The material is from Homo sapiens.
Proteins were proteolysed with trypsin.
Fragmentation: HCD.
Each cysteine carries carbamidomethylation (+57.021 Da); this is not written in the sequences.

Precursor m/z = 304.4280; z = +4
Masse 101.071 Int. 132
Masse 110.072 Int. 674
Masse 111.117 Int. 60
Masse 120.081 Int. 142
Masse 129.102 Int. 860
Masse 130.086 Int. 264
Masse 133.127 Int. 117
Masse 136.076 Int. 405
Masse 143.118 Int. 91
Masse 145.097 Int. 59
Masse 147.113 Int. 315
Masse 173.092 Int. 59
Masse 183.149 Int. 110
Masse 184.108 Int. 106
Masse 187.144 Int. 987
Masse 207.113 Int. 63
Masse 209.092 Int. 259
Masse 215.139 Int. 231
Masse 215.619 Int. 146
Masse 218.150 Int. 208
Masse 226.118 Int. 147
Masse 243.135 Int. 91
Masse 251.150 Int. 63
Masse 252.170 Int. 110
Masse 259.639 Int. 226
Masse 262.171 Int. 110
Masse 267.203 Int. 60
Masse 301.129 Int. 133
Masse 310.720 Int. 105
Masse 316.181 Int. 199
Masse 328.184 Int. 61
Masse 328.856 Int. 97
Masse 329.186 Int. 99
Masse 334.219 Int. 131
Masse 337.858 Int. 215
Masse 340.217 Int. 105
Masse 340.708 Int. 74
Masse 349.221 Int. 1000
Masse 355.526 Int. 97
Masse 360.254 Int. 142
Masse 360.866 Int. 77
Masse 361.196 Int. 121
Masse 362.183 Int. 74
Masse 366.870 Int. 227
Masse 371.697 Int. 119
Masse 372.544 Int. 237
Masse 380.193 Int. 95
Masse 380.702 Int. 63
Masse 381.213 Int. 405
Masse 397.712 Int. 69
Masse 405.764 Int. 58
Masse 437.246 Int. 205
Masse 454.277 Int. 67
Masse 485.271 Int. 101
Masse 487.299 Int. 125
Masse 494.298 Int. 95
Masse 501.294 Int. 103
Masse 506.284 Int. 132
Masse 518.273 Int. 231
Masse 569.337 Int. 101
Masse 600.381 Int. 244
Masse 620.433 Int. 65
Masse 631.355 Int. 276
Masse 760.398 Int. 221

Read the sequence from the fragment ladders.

Given a precursor m/z of 304.4280 and a charge of 4+, the neutral mass equals 1213.683 Da.

y ladder, starting at 19.018 for water plus a proton, read from the C-terminus:
y1 147.113: +128.095 = K
y2 218.150: +71.037 = A
y3 381.213: +163.063 = Y
y4 518.273: +137.060 = H
y5 631.355: +113.082 = L/I
y6 760.398: +129.043 = E
Last y -> MH+ (whole peptide): 454.29 = a stretch that the mass alone does not identify

Result: [454.29 Da]ELHYAK, incomplete where a mass is shown. Mass does not tell L from I, so L stands for either.

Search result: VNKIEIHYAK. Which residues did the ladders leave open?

The gap of 454.29 is VNKI, calculated 454.290.
The peptide's calculated mass is 1213.682 Da.

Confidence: confident
Interpreted peaks:
immonium H	110.072
y1-18	129.102
y1-17	130.086
immonium Y	136.076
y1	147.113
int IE-28	215.139
y2	218.150
int IE	243.135
y8^4	251.150
y4^2	259.639
int HY	301.129
y5^2	316.181
int EIH-18	362.183
y6-18^2	371.697
y9^3	372.544
int EIH	380.193
y6^2	380.702
y3	381.213
y7^2	437.246
int NKIE	485.271
y8^2	501.294
y4	518.273
y5	631.355
y6	760.398